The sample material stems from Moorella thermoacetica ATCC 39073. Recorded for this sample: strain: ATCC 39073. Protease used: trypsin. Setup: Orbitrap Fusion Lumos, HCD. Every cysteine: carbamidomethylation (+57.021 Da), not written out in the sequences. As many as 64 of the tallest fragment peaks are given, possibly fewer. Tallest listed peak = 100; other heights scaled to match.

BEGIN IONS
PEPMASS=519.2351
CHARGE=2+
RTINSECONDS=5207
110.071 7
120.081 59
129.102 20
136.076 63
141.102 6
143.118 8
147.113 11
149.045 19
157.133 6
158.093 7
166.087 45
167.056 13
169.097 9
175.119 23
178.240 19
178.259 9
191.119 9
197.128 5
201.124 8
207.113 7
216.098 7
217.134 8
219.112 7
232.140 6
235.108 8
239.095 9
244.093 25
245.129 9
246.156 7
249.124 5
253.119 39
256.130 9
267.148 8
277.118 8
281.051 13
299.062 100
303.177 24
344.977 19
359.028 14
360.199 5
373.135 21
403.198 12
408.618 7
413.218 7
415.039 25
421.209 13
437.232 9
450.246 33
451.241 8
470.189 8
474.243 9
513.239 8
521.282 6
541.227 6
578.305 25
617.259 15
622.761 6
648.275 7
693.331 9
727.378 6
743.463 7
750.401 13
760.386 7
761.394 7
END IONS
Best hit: NEEPFPASF
Conf.: secure
PTMs: none
Formula: C48H64N10O16
Calculated mass: 1036.4502 Da
Precursor error: +5.3 ppm
Bonds covered: 6 of 8
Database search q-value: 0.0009
Measured neutral mass: 1036.456 Da
Specificity: one end was not made by the enzyme
Order not fixed by the main ion series: N1-E2, P6-A7
Peak identities: Imm-F at 120.081; y1+ at 166.087; a2+ at 216.098; y2-H2O+ at 235.108; b2+ at 244.093; y2+ at 253.119; internal PAS at 256.130; b3+ at 373.135; y4-H2O+ at 403.198; internal PFPA at 413.218; y4+ at 421.209; b4+ at 470.189; b5+ at 617.259